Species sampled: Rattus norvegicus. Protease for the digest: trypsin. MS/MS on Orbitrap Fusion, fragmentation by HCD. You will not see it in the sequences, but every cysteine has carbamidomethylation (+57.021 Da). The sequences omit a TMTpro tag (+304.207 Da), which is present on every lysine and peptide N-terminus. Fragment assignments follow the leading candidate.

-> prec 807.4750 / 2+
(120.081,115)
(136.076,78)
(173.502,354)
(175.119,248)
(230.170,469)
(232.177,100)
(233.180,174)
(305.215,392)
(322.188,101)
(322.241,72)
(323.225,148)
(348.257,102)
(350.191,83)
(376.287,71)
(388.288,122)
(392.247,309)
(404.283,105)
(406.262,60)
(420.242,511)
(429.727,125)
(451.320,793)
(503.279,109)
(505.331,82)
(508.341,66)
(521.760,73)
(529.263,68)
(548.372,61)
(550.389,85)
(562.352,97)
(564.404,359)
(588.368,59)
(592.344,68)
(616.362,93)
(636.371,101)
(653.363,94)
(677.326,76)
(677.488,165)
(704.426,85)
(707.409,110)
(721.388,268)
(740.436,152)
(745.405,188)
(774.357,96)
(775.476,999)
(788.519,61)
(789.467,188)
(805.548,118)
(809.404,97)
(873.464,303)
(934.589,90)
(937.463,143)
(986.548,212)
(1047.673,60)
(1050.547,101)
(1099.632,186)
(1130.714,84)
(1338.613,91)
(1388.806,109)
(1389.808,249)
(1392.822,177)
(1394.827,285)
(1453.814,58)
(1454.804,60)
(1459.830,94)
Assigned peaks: 451.320 is y1 +K | 564.404 is y2 +L | 677.488 is y3 +L | 805.548 is y4 +Q | 934.589 is y5 +E | 1047.673 is y6 +L | 420.242 is b1 +D | 809.404 is b4 +M[Oxidation]LE | 937.463 is b5 +Q | 1050.547 is b6 +L | 788.519 is y4-NH3 | 1130.714 is y7-CH4SO | 503.279 is b2-CH4SO | 616.362 is b3-CH4SO | 745.405 is b4-CH4SO | 873.464 is b5-CH4SO | 986.548 is b6-CH4SO | 1099.632 is b7-CH4SO | 392.247 is a1 | 775.476 is parent-CH4SO++ | 305.215 is whole tag
Match: DM[Oxidation]LEQLLK
Reliability: almost certain
Modifications: oxidation on M2
Formula: C59[13C]14H126N12[15N]4O21S
Calculated monoisotopic mass: 1612.9355 Da
Error: -0.0 ppm
Explained intensity: 50%
Backbone bonds with an ion: 7 of 7
Precursor neutral mass: 1612.935 Da
Residues the ladder does not order: none